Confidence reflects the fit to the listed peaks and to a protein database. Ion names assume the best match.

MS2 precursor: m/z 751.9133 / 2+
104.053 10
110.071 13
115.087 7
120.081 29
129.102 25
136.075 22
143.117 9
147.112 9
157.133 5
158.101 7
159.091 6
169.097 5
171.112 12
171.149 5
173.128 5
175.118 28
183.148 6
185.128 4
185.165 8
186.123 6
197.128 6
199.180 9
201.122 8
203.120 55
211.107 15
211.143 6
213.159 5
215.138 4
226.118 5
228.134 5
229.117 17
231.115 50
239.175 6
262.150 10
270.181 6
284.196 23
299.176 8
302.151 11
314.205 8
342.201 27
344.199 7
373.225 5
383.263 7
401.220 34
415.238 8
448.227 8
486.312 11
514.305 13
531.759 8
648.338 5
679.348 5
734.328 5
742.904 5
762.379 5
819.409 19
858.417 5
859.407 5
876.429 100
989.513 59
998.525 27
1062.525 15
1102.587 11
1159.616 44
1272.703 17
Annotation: 175.118 [y1 +R] | 262.150 [y2 +S] | 448.227 [y3 +W] | 648.338 [y5 +SL] | 762.379 [y6 +N] | 819.409 [y7 +G] | 876.429 [y8 +G] | 989.513 [y9 +I] | 1102.587 [y10 +L] | 1159.616 [y11 +G] | 1272.703 [y12 +I] | 231.115 [b2 +MV] | 344.199 [b3 +I] | 401.220 [b4 +G] | 514.305 [b5 +L] | 858.417 [y8-H2O] | 859.407 [y8-NH3] | 203.120 [a2] | 373.225 [a4] | 486.312 [a5] | 742.904 [precursor-H2O(2+)] | 143.117 [int. IG-CO] | 171.112 [int. IG] | 173.128 [int. SL-CO] | 185.165 [int. VI-CO] | 201.122 [int. SL] | 213.159 [int. VI] | 228.134 [int. IGG] | 270.181 [int. VIG] | 284.196 [int. IGL] | 383.263 [int. VIGL] | 104.053 [immonium M] | 159.091 [immonium W]
Rank 1: MVIGLIGGNSLWSR (0.99)
Molecular formula: C67H111N19O18S; Explained intensity: 64%; Bonds covered: 11 of 13; Order not shown by the fragments: M1-V2, S10-L11

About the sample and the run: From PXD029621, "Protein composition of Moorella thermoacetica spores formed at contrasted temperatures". Organism(s): Moorella thermoacetica ATCC 39073. The study asks how sporulation temperature affects the structure and protein composition of Moorella thermoacetica spores. Spores were produced at the optimal (55 °C) or low-limit (45 °C) temperature, and total spore protein extracts were compared by label-free shotgun proteomics on three biological replicates per temperature. Conditions of this sample: strain: ATCC 39073; material: spores; treatment: sporulation at 55 °C; medium: meat liver agar; extract: total spore protein extract. Digestion of the proteins employed trypsin. Acquisition details: instrument Exactive Plus, fragmentation HCD.